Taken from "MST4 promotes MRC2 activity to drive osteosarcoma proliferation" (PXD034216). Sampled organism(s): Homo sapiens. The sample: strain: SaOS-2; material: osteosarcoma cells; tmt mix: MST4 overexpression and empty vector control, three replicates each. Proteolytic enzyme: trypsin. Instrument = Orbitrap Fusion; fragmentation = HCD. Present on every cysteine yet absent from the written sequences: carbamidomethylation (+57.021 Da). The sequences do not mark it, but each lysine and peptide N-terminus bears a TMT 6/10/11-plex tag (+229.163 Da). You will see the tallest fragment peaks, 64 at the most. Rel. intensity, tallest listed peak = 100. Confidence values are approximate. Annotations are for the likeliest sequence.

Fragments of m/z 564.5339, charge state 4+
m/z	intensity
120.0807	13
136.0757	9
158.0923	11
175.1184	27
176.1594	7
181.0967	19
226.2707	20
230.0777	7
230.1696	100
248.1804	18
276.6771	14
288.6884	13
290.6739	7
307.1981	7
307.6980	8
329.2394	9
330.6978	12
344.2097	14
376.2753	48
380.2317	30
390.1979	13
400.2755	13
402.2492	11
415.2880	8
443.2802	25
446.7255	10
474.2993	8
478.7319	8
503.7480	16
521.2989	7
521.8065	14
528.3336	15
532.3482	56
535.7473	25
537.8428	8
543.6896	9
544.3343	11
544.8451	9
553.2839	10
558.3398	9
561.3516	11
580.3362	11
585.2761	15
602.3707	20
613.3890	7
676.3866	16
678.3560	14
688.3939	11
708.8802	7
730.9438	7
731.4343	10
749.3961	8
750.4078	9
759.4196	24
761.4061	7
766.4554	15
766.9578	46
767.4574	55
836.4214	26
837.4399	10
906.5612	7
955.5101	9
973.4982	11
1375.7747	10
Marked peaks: 120.08 = imm F, 158.09 = y(1)-NH3, 175.12 = y(1), 230.17 = tag ion, 290.67 = b(3)++, 344.21 = b(1), 402.25 = y(4), 415.29 = a(2), 443.28 = b(2), 478.73 = b(6)++, 535.75 = b(7)++, 580.34 = b(3), 585.28 = b(8)++, 678.36 = y(6), 749.40 = y(7), 836.42 = y(8), 973.50 = y(9)
First choice: NVHM(ox)NDNVLHSAFEVGAR
Posterior probability: 0.99
Modified residues: oxidation on M4
Monoisotopic mass: 2254.1116 Da
Error: -2.3 ppm
Explained intensity: 32%
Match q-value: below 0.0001
Protein: GDP-L-fucose synthase (GFUS, Q13630)
Observed mass: 2254.106 Da
Order taken from the database: M4-D6, F13-E14, V15-A17